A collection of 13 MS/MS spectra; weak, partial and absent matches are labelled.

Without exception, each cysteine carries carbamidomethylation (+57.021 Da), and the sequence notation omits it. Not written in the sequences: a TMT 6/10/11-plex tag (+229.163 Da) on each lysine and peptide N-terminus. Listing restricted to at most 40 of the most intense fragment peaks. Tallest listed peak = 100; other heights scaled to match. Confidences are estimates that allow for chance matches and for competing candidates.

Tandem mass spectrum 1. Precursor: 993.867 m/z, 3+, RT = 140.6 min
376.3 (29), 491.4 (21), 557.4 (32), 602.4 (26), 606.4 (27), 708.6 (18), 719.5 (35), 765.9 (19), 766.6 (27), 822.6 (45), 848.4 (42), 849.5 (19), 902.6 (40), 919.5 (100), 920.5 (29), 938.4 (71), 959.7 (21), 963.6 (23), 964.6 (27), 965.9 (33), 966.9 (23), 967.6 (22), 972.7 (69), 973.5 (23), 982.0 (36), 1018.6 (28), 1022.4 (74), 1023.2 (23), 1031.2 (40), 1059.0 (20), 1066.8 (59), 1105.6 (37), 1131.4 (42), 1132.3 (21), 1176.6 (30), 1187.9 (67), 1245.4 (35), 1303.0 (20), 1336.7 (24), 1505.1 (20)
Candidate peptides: {"IVN(deam)GHLQPNLVDLCASVAELDDK": "favoured", "IVNGHLQPN(deam)LVDLCASVAELDDK": "outside chance"}
Source protein: Nuclear pore complex protein Nup93 (NUP93, Q8N1F7) | Taxon: Homo sapiens | Precursor neutral mass: 2978.579 Da
Fragment annotation under the best match: 376.3 y1 | 491.4 y2 | 557.4 b3 | 602.4 b9++ | 606.4 y3 | 708.6 b11++ | 719.5 y4 | 765.9 b12++ | 822.6 b13++ | 848.4 y5 | 849.5 y5 isotope | 902.6 b14++ | 919.5 y6 | 920.5 y6 isotope | 938.4 b15++ | 964.6 a7 | 972.7 b16-H2O++ | 982.0 b16++ | 1018.6 y7 | 1031.2 b17++ | 1059.0 y17++ | 1066.8 b18++ | 1105.6 y8 | 1131.4 b19++ | 1176.6 y9 | 1187.9 b20++ | 1245.4 b21++ | 1303.0 b22++ | 1336.7 y10

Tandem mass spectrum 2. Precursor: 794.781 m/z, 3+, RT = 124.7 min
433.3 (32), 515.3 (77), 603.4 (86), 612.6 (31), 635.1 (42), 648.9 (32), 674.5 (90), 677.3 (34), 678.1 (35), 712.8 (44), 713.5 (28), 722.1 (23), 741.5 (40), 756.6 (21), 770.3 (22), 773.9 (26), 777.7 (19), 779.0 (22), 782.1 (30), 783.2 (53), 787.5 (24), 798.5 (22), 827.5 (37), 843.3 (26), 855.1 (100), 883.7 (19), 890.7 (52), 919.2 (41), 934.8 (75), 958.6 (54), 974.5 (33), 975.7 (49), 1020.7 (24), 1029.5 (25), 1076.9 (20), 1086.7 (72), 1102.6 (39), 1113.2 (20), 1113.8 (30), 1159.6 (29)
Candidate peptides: none found
Precursor neutral mass: 2381.321 Da

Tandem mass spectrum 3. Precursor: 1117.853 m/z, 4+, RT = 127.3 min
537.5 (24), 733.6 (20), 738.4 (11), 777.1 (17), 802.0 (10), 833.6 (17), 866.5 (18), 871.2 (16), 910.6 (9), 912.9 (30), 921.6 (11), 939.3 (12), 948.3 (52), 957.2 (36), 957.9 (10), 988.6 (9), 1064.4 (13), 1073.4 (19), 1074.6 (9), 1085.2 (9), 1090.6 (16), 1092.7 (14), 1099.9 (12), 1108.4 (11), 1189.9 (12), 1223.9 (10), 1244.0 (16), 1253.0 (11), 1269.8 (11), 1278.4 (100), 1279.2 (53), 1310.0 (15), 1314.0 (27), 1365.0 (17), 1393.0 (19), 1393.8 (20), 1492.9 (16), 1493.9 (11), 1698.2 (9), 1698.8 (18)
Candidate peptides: {"SPPVQPHTPVTISLGTAPSLQNNQPVEFNHAINYVNK with an M+1 precursor": "probable"}
Source protein: Paired amphipathic helix protein Sin3a (SIN3A, Q96ST3) | Taxon: Homo sapiens | Precursor neutral mass: 4467.383 Da (M+1 peak)
Fragment annotation: 537.5 b8++ | 738.4 b5 | 866.5 y5 | 871.2 b15++ | 921.6 b16++ | 948.3 b17-H2O++ | 957.2 b17++ | 1073.4 b8 | 1244.0 y32+++ | 1269.8 b10 | 1278.4 y20++ | 1314.0 y21++ or y34-H2O+++ | 1393.0 y23++ | 1492.9 y25++ | 1698.2 y29++

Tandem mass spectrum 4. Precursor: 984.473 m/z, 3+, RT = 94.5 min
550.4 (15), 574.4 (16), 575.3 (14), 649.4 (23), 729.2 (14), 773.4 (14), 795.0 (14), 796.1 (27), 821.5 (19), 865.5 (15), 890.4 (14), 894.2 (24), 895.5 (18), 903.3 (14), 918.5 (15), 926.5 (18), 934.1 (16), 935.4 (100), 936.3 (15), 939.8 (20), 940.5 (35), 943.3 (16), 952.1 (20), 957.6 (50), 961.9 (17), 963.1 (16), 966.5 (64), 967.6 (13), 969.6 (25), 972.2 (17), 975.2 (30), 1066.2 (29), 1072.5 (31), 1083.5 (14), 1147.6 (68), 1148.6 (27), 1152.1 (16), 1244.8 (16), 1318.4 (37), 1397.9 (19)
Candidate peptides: {"SPPESESEPYTFSHPNN(deam)GDVSSK": "uncertain", "SPPESESEPYTFSHPN(deam)NGDVSSK": "outside chance"}
Source protein: CUB domain-containing protein 1 (CDCP1, Q9H5V8) | Taxon: Homo sapiens | Precursor neutral mass: 2950.397 Da
Fragment annotation under the best match: 550.4 y3 | 574.4 y9++ | 649.4 y4 | 821.5 y6 | 894.2 b14-H2O++ | 903.3 b14++ | 918.5 y7-H2O | 940.5 y15++ | 943.3 b7 | 1066.2 b17++ | 1072.5 b8 | 1147.6 y9 | 1148.6 y9 isotope | 1152.1 b19++ | 1318.4 y22++

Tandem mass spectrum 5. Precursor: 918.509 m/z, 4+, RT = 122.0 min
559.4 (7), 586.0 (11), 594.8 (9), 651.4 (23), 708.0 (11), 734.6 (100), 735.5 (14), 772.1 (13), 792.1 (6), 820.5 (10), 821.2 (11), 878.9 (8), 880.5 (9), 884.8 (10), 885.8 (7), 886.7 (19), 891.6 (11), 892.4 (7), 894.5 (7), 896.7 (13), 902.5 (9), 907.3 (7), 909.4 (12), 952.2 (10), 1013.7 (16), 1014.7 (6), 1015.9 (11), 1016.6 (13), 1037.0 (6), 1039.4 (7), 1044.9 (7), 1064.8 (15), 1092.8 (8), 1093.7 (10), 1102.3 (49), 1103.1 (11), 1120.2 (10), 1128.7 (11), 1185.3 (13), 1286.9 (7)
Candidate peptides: {"TTVYQGHTALLQCEAQGDPKPLIQWK with an M+1 precursor": "probable"}
Source protein: Inactive tyrosine-protein kinase 7 (PTK7, Q13308) | Taxon: Homo sapiens | Precursor neutral mass: 3670.007 Da (M+1 peak)
Fragment annotation: 559.4 b8++ | 594.8 b9++ | 651.4 b10++ | 708.0 b11++ | 734.6 y8++ | 772.1 b12++ | 792.1 y9++ | 820.5 y10++ | 886.7 b20+++ | 952.2 b15++ | 1013.7 y6 | 1014.7 y6 isotope | 1015.9 b16++ | 1016.6 b7 | 1037.0 b24+++ | 1044.9 b17++ | 1064.8 y14++ | 1102.3 b18++ | 1128.7 y15++ | 1185.3 y16++

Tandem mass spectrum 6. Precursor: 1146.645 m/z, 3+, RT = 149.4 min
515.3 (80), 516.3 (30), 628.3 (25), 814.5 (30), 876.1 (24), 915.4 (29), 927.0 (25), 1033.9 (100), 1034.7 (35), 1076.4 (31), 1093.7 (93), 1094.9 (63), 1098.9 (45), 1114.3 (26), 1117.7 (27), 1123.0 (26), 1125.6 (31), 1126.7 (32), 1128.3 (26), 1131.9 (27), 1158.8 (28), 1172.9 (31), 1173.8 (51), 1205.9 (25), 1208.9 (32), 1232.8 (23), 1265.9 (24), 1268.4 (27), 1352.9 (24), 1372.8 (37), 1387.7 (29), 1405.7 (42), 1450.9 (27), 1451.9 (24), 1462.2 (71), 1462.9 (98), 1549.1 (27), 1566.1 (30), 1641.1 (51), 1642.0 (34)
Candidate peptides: {"LGDLWTLDIDTLTWN(deam)KPSLSGVAPLPR": "favoured", "LGDLWTLDIDTLTWNKPSLSGVAPLPR with an M+1 precursor": "outside chance"}
Precursor neutral mass: 3436.913 Da
Fragment annotation under the best match: 515.3 b3 | 516.3 b3 isotope | 628.3 b4 | 814.5 b5 | 915.4 b6 | 927.0 y15++ | 1033.9 y17++ | 1093.7 y11 | 1094.9 y11 isotope | 1172.9 b16++ | 1205.9 y20++ | 1405.7 y23++ | 1450.9 y12 | 1451.9 y12 isotope | 1462.2 y24++ | 1566.1 y13

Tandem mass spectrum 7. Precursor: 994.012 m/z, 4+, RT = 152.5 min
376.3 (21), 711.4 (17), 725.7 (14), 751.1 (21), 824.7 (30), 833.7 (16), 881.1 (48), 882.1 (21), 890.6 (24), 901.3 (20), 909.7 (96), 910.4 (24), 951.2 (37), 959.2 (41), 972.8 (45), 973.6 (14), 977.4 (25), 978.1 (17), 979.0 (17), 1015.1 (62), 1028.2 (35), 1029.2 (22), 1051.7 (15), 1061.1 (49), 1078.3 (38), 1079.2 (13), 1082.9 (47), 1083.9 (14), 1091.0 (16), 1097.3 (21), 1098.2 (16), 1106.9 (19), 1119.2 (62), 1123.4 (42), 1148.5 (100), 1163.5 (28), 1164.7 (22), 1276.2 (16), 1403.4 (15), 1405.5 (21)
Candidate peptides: {"FQSSAVMALQEASEAYLVGLFEDTNLCAIHAK with an M+1 precursor": "probable"}
Source protein: Histone H3.2 (H3C15, Q71DI3) | Taxon: Homo sapiens | Precursor neutral mass: 3972.019 Da (M+1 peak)
Fragment annotation: 376.3 y1 | 711.4 b11++ | 751.1 y11++ | 824.7 y12++ | 881.1 y13++ | 890.6 b15++ | 909.7 y14++ | 959.2 y15++ | 1028.2 b17++ | 1051.7 b8 | 1078.3 b18++ | 1097.3 y17++ | 1106.9 b19++ | 1163.5 b20++ | 1276.2 y21++

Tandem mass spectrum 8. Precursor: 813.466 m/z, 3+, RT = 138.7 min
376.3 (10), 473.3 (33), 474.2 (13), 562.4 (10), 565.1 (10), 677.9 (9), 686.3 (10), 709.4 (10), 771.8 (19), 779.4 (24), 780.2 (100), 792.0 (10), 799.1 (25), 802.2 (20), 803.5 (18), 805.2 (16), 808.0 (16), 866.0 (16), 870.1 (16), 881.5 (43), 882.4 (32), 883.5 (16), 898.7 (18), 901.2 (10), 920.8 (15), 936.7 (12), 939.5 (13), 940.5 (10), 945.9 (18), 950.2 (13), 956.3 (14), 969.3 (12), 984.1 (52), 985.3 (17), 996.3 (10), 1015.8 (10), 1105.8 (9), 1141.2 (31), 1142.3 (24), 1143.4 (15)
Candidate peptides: {"AFNFGN(deam)GLQMLGQKPK": "secure"}
Source protein: Fatty acid CoA ligase Acsl3 (ACSL3, O95573) | Taxon: Homo sapiens | Precursor neutral mass: 2437.376 Da
Fragment annotation: 376.3 y1 | 473.3 y2 | 474.2 y2 isotope | 562.4 b3 | 565.1 y6++ | 709.4 b4 | 779.4 y10++ | 805.2 b13++ | 866.0 y12++ | 881.5 b6 | 939.5 y13++ | 996.3 y14++ | 1015.8 y5

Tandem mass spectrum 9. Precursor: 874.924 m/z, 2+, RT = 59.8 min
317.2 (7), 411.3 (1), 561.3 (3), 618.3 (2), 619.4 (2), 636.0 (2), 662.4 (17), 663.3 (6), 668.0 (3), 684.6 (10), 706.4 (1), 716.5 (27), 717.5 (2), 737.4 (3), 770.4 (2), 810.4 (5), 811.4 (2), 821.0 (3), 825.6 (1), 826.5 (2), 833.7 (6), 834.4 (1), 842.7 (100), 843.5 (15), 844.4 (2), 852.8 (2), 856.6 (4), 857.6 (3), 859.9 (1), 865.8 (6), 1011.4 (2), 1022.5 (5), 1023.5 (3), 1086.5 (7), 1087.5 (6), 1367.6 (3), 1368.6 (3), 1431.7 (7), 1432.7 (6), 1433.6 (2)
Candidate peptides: {"SPPPESM(ox)DTPTSTR with an M+1 precursor": "probable"}
Source protein: Proliferation marker protein Ki-67 (MKI67, P46013) | Taxon: Homo sapiens | Precursor neutral mass: 1747.833 Da (M+1 peak)
Fragment annotation: 317.2 b1 | 561.3 y5 | 662.4 y6 | 663.3 y6 isotope | 668.0 y12++ | 716.5 y13++ | 737.4 b5 | 1011.4 y9 | 1086.5 b8 | 1087.5 b8 isotope | 1367.6 b11-H2O | 1368.6 b11-NH3 | 1431.7 y13 | 1432.7 y13 isotope

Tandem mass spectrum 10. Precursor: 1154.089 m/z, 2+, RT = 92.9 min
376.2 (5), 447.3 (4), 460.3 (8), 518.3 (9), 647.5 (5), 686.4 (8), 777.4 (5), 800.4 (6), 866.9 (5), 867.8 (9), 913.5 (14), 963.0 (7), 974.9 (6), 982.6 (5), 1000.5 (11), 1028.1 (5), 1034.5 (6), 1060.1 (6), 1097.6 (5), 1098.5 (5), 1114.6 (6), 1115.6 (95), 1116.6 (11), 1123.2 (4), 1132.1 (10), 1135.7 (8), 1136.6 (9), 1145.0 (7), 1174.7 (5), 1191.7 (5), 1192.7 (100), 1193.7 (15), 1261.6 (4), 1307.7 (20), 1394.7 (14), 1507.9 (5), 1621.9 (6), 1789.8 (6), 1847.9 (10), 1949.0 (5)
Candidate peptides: {"ETPENLSN(deam)GTSSNVEAAK": "secure"}
Source protein: PH and SEC7 domain-containing protein 3 (PSD3, Q9NYI0) | Taxon: Homo sapiens | Precursor neutral mass: 2306.163 Da
Fragment annotation: 376.2 y1 | 447.3 y2 | 460.3 b2 | 518.3 y3 | 647.5 y4 | 686.4 b4 | 800.4 b5 | 866.9 y15-H2O++ | 913.5 b6 | 974.9 y17++ | 982.6 b7-H2O | 1000.5 b7 | 1034.5 y8 | 1097.6 b8-H2O | 1115.6 b8 | 1116.6 b8 isotope | 1135.7 y9 | 1145.0 precursor-H2O++ | 1174.7 y10-H2O | 1192.7 y10 | 1193.7 y10 isotope | 1307.7 y11 | 1394.7 y12 | 1507.9 y13 | 1621.9 y14 | 1789.8 b15 | 1847.9 y16 | 1949.0 y17

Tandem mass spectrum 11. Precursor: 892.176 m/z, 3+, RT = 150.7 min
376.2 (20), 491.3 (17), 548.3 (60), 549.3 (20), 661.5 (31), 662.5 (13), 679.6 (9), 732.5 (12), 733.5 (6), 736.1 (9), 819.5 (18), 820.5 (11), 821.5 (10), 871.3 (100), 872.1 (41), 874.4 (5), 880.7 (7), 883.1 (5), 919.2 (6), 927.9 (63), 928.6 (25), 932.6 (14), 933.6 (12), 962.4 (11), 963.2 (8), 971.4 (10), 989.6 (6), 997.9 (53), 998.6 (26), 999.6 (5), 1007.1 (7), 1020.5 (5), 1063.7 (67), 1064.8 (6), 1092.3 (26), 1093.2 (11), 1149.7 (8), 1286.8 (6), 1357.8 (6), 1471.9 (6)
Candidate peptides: {"EGISINCGLLALGN(deam)VISALGDK with an M+1 precursor": "uncertain", "EGISINCGLLALGNVISALGDK with an M+2 precursor": "outside chance", "EGISIN(deam)CGLLALGNVISALGDK with an M+1 precursor": "outside chance"}
Source protein: Kinesin-like protein KIF21A (KIF21A, Q7Z4S6) | Taxon: Homo sapiens | Precursor neutral mass: 2673.506 Da (M+1 peak)
Fragment annotation under the best match: 376.2 y1 | 491.3 y2 | 548.3 y3 | 549.3 y3 isotope | 661.5 y4 | 662.5 y4 isotope | 679.6 b11++ | 732.5 y5 | 733.5 y5 isotope | 736.1 b12++ | 819.5 y6 | 820.5 y6 isotope | 871.3 b15++ | 919.2 b16-H2O++ | 927.9 b16++ | 932.6 y7 | 971.4 b17++ | 997.9 b18-H2O++ | 1007.1 b18++ | 1020.5 y18-H2O++ | 1063.7 b19++ | 1092.3 b20++ | 1286.8 b10 | 1357.8 b11

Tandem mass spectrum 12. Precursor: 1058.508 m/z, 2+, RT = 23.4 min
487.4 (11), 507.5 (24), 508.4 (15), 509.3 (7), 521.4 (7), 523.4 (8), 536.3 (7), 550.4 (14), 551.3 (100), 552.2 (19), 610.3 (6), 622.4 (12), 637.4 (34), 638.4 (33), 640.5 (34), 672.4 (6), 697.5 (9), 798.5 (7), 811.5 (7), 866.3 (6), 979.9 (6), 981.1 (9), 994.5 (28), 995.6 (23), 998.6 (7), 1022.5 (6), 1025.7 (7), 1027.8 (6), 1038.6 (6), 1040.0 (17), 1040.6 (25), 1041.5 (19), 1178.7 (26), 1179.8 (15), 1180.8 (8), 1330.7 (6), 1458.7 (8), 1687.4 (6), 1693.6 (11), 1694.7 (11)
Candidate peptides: {"HGSGLGHSSSHGQHGSGSGR with an M+1 precursor": "favoured"}
Precursor neutral mass: 2115.001 Da (M+1 peak)
Fragment annotation: 550.4 b4-H2O | 637.4 b11++ | 798.5 b14++ | 1330.7 b12 | 1458.7 b13

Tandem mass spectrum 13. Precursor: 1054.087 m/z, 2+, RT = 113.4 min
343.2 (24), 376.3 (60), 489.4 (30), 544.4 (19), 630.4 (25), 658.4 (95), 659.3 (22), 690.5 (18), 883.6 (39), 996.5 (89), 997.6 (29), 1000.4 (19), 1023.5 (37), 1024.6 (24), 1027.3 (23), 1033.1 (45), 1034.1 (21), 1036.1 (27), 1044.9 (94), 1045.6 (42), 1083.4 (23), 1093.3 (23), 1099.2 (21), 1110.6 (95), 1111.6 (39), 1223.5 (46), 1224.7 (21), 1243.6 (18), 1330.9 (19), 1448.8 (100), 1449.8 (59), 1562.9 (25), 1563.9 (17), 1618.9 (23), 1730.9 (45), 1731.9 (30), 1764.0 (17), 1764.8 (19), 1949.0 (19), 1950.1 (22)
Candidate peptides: {"LSNNPQLSCSSSLIK with an M+1 precursor": "secure"}
Source protein: Ubinuclein-2 (UBN2, Q6ZU65) | Taxon: Homo sapiens | Precursor neutral mass: 2106.159 Da (M+1 peak)
Fragment annotation: 343.2 b1 | 376.3 y1 | 489.4 y2 | 544.4 b3 | 630.4 a4 | 658.4 b4 | 659.3 b4 isotope | 883.6 b6 | 996.5 b7 | 997.6 b7 isotope | 1023.5 y7 | 1024.6 y7 isotope | 1044.9 precursor-H2O++ | 1110.6 y8 | 1111.6 y8 isotope | 1243.6 b9 | 1330.9 b10 | 1448.8 y11 | 1449.8 y11 isotope | 1562.9 y12 | 1563.9 y12 isotope | 1730.9 b14 | 1731.9 b14 isotope | 1764.0 y14

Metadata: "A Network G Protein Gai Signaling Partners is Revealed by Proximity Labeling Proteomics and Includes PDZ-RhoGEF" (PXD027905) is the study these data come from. The sample material stems from Homo sapiens. The study used BioID2 proximity labeling in intact cells to find proteins that selectively interact with the GTP-bound (active) form of Gαi1. Biotinylated proteins from cells expressing BioID2-tagged Gαi1 constructs, including a constitutively active mutant, were compared by TMT 10-plex quantitative proteomics. All conditions are multiplexed in one pooled, fractionated sample. The enzyme used for digestion was trypsin. Data were collected with CID fragmentation on Orbitrap Fusion. Expect fragment mass errors of up to 0.5 m/z.